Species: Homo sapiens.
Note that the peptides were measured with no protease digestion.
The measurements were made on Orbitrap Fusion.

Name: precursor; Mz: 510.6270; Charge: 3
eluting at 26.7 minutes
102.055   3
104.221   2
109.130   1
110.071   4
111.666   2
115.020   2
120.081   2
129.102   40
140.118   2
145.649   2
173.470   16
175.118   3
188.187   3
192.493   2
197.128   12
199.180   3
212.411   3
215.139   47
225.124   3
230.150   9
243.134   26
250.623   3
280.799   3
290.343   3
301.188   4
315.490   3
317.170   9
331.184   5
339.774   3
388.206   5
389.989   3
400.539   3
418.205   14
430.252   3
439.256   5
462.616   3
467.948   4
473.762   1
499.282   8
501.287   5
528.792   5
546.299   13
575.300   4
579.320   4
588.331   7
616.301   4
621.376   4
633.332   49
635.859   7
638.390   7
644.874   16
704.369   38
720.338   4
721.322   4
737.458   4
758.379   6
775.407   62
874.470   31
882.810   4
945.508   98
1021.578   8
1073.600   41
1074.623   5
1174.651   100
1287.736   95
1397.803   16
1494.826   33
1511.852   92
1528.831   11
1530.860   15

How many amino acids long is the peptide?
Residues: 14.

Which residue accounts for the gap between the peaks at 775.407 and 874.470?
Spacing 99.063 -> valine (V), residue mass 99.068.

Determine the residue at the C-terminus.
Asparagine, written N.

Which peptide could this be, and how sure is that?
ELITKAVAASKERN, probability 99%

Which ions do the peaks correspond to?
418.205 -> y(3), 546.299 -> y(4), 633.332 -> y(5), 317.170 -> y(5)(2+), 704.369 -> y(6), 775.407 -> y(7), 388.206 -> y(7)(2+), 874.470 -> y(8), 945.508 -> y(9), 1073.600 -> y(10), 1174.651 -> y(11), 1287.736 -> y(12), 243.134 -> b(2), 1397.803 -> b(13), 616.301 -> y(5)-NH3, 758.379 -> y(7)-NH3, 528.792 -> y(10)-NH3(2+), 579.320 -> y(11)-NH3(2+), 635.859 -> y(12)-NH3(2+), 225.124 -> b(2)-H2O, 439.256 -> b(4)-H2O, 638.390 -> b(6)-H2O, 737.458 -> b(7)-H2O, 102.055 -> a(1), 215.139 -> a(2), 230.150 -> int. TK, 301.188 -> int. TKA

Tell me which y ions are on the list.
y3, y4, y5, y6, y7, y8, y9, y10, y11 and y12.

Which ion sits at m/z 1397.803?
The peak at m/z 1397.803 is the ion b(13), which here means the first 13 residues (ELITKAVAASKER), charge 1+.

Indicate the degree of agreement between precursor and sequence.
Calculation gives m/z 510.6264, hence an error of +1.2 ppm.